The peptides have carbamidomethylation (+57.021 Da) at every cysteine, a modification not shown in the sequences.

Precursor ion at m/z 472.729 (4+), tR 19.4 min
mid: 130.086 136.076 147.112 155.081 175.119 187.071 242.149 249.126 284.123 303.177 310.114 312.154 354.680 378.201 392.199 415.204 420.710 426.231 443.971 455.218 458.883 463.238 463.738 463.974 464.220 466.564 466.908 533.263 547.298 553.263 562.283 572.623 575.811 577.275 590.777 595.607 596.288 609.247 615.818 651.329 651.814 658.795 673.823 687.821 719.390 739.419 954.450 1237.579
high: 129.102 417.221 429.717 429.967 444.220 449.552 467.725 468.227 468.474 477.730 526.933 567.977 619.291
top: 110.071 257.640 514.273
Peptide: DGHFRGLGNPEGHPNAGR
Confidence in the match: high, 99%
Competing matches: nothing close
Formula: C79H118N30O25; Calculated mass: 1886.8884 Da; Explained intensity: 64%; Backbone bonds with an ion: 12 of 17; Precursor neutral mass: 1886.887 Da; Stretches of unproven order: F4-L7, P10-E11, A16-G17
Labelled peaks: y5+ (514.273) | y5++ (257.640) | H immonium (110.071) | precursor-NH3++++ (468.474) | y15+++ (526.933) | precursor-H2O++++ (468.227) | y9++ (467.725) | y16++++ (429.717) | y16++++ iso1 (429.967) | b9++ (477.730) | y4+ (417.221) | y17++++ iso1 (444.220) | b12++ (619.291) | y17++++ (443.971) | b9+ (954.450) | y7++ (354.680) | b11++ (590.777) | y6+ (651.329) | b13++ (687.821) | y9+++ (312.154) | y1+ (175.119) | b7++ (392.199) | EG internal (187.071) | PEG internal (284.123) | b13+++ (458.883) | b3+ (310.114) | y3+ (303.177) | b12+ (1237.579) | y5-NH3++ (249.126) | y16+++ (572.623) | y11++ (553.263) | b8++ (420.710)

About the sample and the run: The sample: run type: standard. Fragmentation technique: HCD. These are synthetic peptides, not a digest.